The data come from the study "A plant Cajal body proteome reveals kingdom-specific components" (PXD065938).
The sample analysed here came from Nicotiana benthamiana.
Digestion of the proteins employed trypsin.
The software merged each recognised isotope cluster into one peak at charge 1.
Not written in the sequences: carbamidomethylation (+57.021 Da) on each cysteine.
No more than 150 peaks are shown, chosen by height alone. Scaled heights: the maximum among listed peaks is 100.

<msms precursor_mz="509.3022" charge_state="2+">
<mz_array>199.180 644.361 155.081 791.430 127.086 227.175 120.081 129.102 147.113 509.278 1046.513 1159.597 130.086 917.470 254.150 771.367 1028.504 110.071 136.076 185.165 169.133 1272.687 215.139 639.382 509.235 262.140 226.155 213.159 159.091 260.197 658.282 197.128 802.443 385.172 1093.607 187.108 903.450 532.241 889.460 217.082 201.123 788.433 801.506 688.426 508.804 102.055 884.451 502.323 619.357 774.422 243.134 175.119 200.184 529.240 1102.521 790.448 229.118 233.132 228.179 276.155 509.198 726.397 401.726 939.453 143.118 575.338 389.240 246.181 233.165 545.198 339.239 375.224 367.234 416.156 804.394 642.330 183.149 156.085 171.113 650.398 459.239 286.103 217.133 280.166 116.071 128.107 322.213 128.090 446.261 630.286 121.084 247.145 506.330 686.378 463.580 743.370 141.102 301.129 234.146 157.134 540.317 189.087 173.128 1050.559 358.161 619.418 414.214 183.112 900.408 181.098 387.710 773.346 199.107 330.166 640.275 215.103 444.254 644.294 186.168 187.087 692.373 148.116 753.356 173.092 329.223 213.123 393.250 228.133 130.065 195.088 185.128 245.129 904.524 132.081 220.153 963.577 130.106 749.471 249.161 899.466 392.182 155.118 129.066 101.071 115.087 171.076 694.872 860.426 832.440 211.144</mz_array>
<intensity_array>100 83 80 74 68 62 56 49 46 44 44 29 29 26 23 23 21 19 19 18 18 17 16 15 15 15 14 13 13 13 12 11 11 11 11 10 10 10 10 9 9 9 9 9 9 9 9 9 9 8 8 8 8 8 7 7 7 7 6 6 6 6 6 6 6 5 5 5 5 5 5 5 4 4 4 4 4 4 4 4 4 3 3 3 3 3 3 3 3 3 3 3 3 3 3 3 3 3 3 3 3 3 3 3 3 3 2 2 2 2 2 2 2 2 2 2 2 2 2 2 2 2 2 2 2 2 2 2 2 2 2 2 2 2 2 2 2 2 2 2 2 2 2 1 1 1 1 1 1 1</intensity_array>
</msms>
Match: LLFPTADLK
How sure: very high
Could also be: none
Modified residues: none
Chemical formula: C49H80N10O13
Monoisotopic mass: 1016.5906 Da
Error: -0.8 ppm
Intensity explained: 35%
Bond coverage: 6 of 8
Measured neutral mass: 1016.590 Da
Peak identities: F immonium (120.081), F immonium M+1 (121.084), y1-H2O (129.102), y1-NH3 (130.086), y1-H2O M+1 (130.106), y1 (147.113), y1 M+1 (148.116), a2 (199.180), a2 M+1 (200.184), b2 (227.175), b2 M+1 (228.179), y2 (260.197), y3 (375.224), PTAD internal (385.172), y4 (446.261), y6 (644.361), y7 (791.430)